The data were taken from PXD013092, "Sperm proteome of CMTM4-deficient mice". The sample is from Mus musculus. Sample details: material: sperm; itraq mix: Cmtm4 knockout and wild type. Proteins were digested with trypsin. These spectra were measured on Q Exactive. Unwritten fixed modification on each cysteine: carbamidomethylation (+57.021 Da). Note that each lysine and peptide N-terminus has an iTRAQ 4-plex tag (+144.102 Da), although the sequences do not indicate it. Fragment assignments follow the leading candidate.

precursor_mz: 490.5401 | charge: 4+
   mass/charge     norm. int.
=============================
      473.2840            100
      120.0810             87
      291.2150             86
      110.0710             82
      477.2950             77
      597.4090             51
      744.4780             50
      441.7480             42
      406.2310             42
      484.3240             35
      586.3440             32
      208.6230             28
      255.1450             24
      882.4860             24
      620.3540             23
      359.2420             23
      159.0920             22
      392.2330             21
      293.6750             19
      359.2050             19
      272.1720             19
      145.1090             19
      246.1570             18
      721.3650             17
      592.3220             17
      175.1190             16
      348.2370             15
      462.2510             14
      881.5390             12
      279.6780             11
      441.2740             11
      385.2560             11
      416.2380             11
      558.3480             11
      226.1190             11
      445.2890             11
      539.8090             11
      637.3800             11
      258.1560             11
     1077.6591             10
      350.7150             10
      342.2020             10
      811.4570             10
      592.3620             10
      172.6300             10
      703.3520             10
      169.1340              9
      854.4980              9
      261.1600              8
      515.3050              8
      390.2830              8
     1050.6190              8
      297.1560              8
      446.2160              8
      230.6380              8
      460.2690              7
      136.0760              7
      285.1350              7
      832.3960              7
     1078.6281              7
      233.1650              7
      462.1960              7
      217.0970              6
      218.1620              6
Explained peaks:
y1 +R	175.1190
y2 +P	272.1720
y3 +I	385.2560
y4 +V	484.3240
y5 +L	597.4090
y6 +F	744.4780
y7 +H	881.5390
y7 2+	441.2740
y9 +PV	1077.6591
b2 +RD	416.2380
b2 2+	208.6230
b3 +V	515.3050
b3 2+	258.1560
b4 +A	586.3440
b4 2+	293.6750
b5 2+ +P	342.2020
b6 +Q	811.4570
b6 2+	406.2310
b7 +A	882.4860
b7 2+	441.7480
b9 2+ +PV	539.8090
y2-NH3	255.1450
a4	558.3480
a7	854.4980
internal-PQ	226.1190
internal-FL-CO	233.1650
internal-FL	261.1600
internal-HF	285.1350
internal-APQ	297.1560
H immonium	110.0710
F immonium	120.0810
tag ion	145.1090
Peptide candidates:
1. RDVAPQAPVHFLVIPR: 99%
Modifications: only the fixed ones; Formula: C88[13C]3H147N26[15N]O21; Bonds covered: 13 of 15; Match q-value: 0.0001; Protein's organism: Mus musculus; Observed mass: 1958.131 Da